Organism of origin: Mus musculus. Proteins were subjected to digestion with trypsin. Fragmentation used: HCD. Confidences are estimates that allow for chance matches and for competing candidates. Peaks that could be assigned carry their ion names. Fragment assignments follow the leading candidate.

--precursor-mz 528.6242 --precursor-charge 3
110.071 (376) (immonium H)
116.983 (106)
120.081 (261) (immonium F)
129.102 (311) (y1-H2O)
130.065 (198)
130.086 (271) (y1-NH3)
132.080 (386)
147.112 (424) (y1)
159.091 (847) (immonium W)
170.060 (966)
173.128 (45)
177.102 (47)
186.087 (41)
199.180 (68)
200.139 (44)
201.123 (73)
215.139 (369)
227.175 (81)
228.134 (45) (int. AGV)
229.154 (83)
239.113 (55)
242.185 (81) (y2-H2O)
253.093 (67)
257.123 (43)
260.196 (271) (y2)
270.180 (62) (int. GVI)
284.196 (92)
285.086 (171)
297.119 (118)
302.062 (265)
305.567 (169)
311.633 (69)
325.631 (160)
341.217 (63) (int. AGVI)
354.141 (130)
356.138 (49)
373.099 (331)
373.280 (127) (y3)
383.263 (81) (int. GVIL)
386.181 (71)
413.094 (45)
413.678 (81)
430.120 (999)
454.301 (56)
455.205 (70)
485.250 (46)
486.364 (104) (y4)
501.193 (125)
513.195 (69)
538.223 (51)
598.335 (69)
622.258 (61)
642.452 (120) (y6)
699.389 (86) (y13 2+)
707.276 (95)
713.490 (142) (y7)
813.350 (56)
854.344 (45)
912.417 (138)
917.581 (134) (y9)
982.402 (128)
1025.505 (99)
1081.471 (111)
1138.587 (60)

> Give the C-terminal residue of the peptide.
The residue is lysine (K).

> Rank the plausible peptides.
WDLDHGFAGVILIK
Match probability: 0.99

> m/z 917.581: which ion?
m/z 917.581 is labelled y9, which refers to the last 9 residues (GFAGVILIK), charge 1+.

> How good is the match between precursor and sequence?
The calculated m/z equals 528.6242; accordingly, the error equals 0.0 ppm.